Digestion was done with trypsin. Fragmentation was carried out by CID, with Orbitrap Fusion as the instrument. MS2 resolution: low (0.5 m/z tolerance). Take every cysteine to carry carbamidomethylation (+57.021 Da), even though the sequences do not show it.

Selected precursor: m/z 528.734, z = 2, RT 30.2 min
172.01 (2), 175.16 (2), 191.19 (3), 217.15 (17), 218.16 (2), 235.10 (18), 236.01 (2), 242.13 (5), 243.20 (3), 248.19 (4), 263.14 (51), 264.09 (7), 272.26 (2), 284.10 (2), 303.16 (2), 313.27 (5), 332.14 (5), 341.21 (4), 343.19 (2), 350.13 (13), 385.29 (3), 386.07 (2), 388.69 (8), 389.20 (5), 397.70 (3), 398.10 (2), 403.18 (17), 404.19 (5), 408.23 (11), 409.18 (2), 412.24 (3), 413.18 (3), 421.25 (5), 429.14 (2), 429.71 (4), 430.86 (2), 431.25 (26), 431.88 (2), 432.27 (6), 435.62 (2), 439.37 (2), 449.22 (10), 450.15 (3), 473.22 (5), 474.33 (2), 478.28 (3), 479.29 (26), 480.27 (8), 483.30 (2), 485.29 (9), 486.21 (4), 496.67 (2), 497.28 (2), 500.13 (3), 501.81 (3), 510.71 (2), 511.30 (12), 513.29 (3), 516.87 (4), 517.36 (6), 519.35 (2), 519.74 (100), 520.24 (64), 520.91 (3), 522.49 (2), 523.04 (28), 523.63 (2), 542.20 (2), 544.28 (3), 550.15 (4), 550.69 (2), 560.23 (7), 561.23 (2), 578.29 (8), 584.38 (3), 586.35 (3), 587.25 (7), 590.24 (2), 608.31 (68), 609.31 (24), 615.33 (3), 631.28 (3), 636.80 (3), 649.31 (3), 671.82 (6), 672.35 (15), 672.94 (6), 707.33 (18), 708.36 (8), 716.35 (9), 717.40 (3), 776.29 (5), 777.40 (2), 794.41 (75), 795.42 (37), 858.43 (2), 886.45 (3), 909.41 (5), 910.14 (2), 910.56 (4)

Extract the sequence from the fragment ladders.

In neutral form, the 2+ precursor at m/z 528.734 has a mass of 1055.453 Da.

y ladder, read from the C-terminal end, beginning with water plus a proton (19.018):
y2 248.19: +229.17 = possibly D + N, or K/Q + T
y3 408.23: +160.04 = C(+57.02)
y4 479.29: +71.06 = A
y5 608.31: +129.02 = E
y6 707.33: +99.02 = V
y7 794.41: +87.08 = S
y8 909.41: +115.00 = D
From the final y ion to the whole peptide (MH+): 147.05 = F

b series, reading in from the N-terminus, initial value a proton (1.007):
b2 263.14: +262.13 = possibly D + F, or D + M(+15.99), or M + M, or V + Y
b3 350.13: +86.99 = S
b4 449.22: +99.09 = V
b5 578.29: +129.07 = E
b6 649.31: +71.02 = A
From the last b ion to the whole peptide (MH+, less water): 389.14 = a gap that this step does not resolve

Result: FDSVEAC[229.17], incomplete where a mass is shown.

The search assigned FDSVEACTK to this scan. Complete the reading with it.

229.17 Da is TK, whose residues add up to 229.143.
Whole peptide: calculated 1055.459 Da, measured 1055.453.

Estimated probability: 99%
Peaks accounted for: a2+ (235.10), y2+ (248.19), b2+ (263.14), b3-H2O+ (332.14), b3+ (350.13), y7-H2O++ (388.69), y3+ (408.23), y3+ M+1 (409.18), b4-H2O+ (431.25), b4+ (449.22), b4+ M+1 (450.15), y4+ (479.29), y4+ M+1 (480.27), parent-H2O++ (519.74), b5-H2O+ (560.23), b5-H2O+ M+1 (561.23), b5+ (578.29), y5+ (608.31), y5+ M+1 (609.31), b6-H2O+ (631.28), b6+ (649.31), y6+ (707.33), y6+ M+1 (708.36), y7+ (794.41), y7+ M+1 (795.42), y8+ (909.41)